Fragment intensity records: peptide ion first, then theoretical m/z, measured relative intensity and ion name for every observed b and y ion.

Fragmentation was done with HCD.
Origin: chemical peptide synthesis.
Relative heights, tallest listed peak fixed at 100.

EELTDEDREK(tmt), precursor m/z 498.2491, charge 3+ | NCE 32
259.092|7 b2
331.213|10 y3++
376.276|3 y1
388.727|11 y4++
453.248|27 y5++
505.318|1 y2
510.762|54 y6++
561.285|100 y7++
617.827|53 y8++
682.349|5 y9++

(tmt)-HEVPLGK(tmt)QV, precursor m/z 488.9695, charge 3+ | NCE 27
246.145|4 y2
248.639|7 b2++
298.174|23 b3++
346.700|17 b4++
367.229|4 b1
387.258|2 y5++
403.242|6 b5++
431.753|2 b6++
435.784|100 y6++
485.318|2 y7++
496.272|26 b2
595.340|78 b3
603.403|5 y3
610.382|21 b7++
660.424|28 y4
674.411|3 b8++
773.508|6 y5
805.477|2 b5
870.561|9 y6

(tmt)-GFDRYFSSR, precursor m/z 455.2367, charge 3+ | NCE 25
175.119|18 y1
248.629|2 y4++
262.151|4 y2
287.192|4 b1
330.161|3 y5++
349.183|22 y3
353.198|35 b4++
408.212|100 y6++
434.260|10 b2
496.251|29 y4
508.264|7 b6++
539.259|2 y8++
549.287|56 b3
551.780|15 b7++
595.296|27 b8++
659.315|30 y5